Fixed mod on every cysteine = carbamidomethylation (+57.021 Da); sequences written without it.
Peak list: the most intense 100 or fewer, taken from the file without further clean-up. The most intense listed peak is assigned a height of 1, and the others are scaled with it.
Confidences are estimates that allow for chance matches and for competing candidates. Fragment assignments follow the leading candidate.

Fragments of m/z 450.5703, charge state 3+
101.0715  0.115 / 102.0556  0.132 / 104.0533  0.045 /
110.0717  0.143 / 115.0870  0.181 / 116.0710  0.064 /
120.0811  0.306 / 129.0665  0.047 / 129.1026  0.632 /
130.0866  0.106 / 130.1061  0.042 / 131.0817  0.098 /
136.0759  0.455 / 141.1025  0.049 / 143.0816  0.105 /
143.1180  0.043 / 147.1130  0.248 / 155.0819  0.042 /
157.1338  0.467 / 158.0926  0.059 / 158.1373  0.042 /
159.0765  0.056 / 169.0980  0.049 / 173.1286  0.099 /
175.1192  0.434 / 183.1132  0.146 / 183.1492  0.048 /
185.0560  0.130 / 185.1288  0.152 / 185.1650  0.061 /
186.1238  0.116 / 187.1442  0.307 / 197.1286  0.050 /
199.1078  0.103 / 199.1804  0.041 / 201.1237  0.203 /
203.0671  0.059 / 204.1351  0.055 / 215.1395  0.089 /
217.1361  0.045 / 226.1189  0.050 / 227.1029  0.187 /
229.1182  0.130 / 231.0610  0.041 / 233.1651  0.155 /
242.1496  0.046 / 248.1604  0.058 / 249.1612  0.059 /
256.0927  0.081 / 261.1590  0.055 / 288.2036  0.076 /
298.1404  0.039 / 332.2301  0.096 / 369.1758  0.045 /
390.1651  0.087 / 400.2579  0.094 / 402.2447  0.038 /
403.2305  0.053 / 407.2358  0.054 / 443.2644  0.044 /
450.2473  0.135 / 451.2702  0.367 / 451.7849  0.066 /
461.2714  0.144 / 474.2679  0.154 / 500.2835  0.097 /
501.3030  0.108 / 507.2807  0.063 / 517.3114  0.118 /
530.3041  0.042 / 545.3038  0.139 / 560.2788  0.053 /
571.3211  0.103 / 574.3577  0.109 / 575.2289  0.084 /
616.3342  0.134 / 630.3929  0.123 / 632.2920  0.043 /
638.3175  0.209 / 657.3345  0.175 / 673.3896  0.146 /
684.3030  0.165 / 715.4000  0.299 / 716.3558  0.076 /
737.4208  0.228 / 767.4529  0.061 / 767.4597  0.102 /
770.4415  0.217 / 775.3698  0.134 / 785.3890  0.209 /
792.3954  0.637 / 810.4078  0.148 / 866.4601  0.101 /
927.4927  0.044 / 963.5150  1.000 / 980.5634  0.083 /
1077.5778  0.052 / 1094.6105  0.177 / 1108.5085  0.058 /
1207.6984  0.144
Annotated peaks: 147.1130 y1 +K, 332.2301 y3 +GK, 461.2714 y4 +E, 574.3577 y5 +I, 737.4208 y6 +Y, 866.4601 y7 +E, 963.5150 y8 +P, 229.1182 b2 +LD, 129.1026 y1-H2O, 130.0866 y1-NH3, 443.2644 y4-H2O, 298.1404 b3-H2O, 369.1758 b4-H2O, 201.1237 a2, 390.1651 int PEY, 632.2920 int PEYIE, 102.0556 imm. E, 136.0759 imm. Y, 130.1061 y1-H2O isotope
Best match: LDSAPEYIEGKK (confidence 98%)
Modifications: none
Calculated mass: 1348.6874 Da
Matched intensity: 28%
Bonds covered: 8 of 11
Protein: Intraflagellar transport protein 56 homolog (PIFTC3, Q57ZL2)
Protein positions: 492-503
Protein's organism: Trypanosoma brucei
Observed mass: 1348.689 Da
Stretches of unproven order: L1-D2, S3-A4, G10-K11

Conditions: Species sampled: Trypanosoma brucei. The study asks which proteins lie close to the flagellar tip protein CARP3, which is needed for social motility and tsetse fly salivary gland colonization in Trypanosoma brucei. Sample details: material: cells; time: bloodstream form. The peptides come from proteins digested with trypsin. Data acquired on Q Exactive. These are deconvoluted peaks, so an ion of higher charge, the precursor included, can appear at its 1+ m/z.